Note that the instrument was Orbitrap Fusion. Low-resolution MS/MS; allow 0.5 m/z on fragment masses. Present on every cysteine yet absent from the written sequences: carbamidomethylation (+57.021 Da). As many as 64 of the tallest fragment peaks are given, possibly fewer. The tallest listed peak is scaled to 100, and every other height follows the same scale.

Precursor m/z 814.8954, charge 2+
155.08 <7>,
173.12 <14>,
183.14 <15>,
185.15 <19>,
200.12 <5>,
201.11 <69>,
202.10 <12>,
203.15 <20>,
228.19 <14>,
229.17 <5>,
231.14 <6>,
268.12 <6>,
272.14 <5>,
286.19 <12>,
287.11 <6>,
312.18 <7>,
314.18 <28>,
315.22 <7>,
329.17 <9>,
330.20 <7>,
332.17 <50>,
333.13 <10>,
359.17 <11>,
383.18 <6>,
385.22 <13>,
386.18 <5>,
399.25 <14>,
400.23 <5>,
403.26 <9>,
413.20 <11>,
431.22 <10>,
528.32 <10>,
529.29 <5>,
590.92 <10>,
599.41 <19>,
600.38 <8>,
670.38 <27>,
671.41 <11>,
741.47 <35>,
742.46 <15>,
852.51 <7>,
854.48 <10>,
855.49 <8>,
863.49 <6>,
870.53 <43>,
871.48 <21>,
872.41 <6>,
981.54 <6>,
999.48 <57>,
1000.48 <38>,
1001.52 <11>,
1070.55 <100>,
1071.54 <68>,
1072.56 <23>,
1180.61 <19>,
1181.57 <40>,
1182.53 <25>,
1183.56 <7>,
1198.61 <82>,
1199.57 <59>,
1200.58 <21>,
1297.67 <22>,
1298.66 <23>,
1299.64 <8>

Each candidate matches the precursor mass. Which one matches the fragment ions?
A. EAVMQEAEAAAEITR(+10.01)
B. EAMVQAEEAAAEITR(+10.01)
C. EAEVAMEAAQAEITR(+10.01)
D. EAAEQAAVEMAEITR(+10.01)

Choice B, EAMVQAEEAAAEITR(+10.01). Totals of matched b and y ions: 12 for A, 15 for B, 10 for C and 10 for D.

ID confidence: secure, 99%
Matched peaks: y10 at 1070.55, y11 at 1198.61, b2 at 201.11, y10 13C at 1071.54, y11 13C at 1199.57, y9 at 999.48, b3 at 332.17, y8 at 870.53, y11-NH3 at 1181.57, y9 13C at 1000.48, y7 at 741.47, b3-H2O at 314.18, y6 at 670.38, y11-NH3 13C at 1182.53, y12 at 1297.67, y8 13C at 871.48, y5 at 599.41, y11-H2O at 1180.61, y1 at 185.15, y7 13C at 742.46, b2-H2O at 183.14, a2 at 173.12, y3 at 399.25, y2 at 286.19, b4-H2O at 413.20, y6 13C at 671.41, y11-H2O²⁺ at 590.92, y4 at 528.32, b4 at 431.22, a4 at 403.26, y5 13C at 600.38, y8-H2O at 852.51, y9-H2O at 981.54, y2-H2O at 268.12